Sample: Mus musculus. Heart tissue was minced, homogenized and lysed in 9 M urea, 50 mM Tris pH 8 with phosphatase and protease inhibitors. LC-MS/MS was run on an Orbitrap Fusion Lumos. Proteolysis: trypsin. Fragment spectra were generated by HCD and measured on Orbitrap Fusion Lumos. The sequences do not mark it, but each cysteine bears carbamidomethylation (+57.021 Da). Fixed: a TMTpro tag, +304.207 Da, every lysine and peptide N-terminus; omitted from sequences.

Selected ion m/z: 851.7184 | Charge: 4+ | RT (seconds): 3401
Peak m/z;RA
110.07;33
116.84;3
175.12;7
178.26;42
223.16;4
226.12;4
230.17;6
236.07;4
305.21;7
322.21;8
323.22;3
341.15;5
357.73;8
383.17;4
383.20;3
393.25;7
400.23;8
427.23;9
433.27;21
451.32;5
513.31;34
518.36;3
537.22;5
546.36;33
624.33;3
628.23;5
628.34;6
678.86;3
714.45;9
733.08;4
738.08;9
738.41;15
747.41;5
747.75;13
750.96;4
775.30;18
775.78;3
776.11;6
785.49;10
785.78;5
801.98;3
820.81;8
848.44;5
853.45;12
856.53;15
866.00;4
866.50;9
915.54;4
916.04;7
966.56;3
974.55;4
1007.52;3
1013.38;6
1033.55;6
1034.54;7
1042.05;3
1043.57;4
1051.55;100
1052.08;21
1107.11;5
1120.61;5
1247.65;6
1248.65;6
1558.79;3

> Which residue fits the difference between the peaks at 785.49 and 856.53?
The peaks are 71.04 apart, matching alanine (A) with residue mass 71.04.

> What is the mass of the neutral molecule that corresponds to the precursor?
Subtract 1.00728 from the m/z and multiply the result by 4: 3402.844 Da.

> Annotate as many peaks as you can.
y1+ +R: 175.12
y3+ +PQ: 400.23
y4+ +L: 513.31
y5+ +D: 628.34
y7+ +PQ: 853.45
y7++: 427.23
y9+ +PT: 1051.55
b1+ +Q: 433.27
b2+ +L: 546.36
b4+ +PA: 714.45
b5+ +A: 785.49
b6+ +A: 856.53
b9++ +PDK: 750.96
b11++ +TE: 866.00
b12++ +V: 915.54
b15++ +TGD: 1052.08
b16++ +H: 1120.61
b16+++: 747.41
y3-NH3+: 383.20
y9-H2O+: 1033.55
b15-NH3++: 1043.57
a2+: 518.36
PQ internal: 226.12
PQD internal: 341.15
PDKTEV internal: 974.55
immonium H: 110.07
whole tag: 305.21
b12++ M+1: 916.04
y9-H2O+ M+1: 1034.54

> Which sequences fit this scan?
#1 QLPAAAPDKTEVTGDHIPTPQDLPQR - 99%

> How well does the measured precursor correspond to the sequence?
The m/z should be 851.7171 in theory, so the error is +1.5 ppm.

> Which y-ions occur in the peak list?
y1, y3, y4, y5, y7 and y9.

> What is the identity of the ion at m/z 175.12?
Identity of m/z 175.12: y1+ - the last residue (R), charge 1+.